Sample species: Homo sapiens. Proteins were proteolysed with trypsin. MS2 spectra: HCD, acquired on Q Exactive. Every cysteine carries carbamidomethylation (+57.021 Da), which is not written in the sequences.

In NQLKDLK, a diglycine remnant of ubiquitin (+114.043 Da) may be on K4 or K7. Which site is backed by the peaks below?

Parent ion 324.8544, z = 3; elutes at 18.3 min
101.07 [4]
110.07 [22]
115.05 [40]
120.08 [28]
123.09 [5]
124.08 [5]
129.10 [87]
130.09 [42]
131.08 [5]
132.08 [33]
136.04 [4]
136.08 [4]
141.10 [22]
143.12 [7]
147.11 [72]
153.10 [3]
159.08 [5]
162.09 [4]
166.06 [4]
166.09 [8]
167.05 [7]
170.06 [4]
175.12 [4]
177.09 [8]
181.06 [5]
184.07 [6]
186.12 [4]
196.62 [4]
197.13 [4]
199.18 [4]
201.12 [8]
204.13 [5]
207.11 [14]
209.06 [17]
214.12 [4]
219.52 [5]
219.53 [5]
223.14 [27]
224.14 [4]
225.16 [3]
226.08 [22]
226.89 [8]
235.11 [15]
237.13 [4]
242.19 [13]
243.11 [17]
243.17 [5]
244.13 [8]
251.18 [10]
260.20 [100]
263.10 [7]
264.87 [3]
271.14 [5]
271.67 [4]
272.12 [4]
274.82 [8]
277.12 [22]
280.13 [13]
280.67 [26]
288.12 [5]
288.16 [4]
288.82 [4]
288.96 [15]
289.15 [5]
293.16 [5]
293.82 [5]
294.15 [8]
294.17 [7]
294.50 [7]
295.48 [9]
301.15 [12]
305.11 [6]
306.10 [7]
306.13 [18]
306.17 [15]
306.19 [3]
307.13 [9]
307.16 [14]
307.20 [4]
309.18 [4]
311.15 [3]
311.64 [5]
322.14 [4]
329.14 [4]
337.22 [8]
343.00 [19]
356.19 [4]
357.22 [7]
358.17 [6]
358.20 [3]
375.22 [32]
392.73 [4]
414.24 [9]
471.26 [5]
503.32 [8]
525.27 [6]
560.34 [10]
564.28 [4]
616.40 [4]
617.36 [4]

So it is K4: NQLK[+114.0429]DLK. The fragment evidence, y1 at 147.11, y2 at 260.20 and y3 at 375.22, agrees with K4 but not with K7.

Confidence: firm
Peak labels:
mz,ion
101.07,Q immonium
129.10,y1-H2O
130.09,y1-NH3
147.11,y1
226.08,b2-NH3
242.19,y2-H2O
243.11,b2
243.17,y2-NH3
260.20,y2
309.18,y4²⁺
356.19,b3
357.22,y3-H2O
358.20,y3-NH3
375.22,y3
471.26,internal LK[+114.0429]D
617.36,y4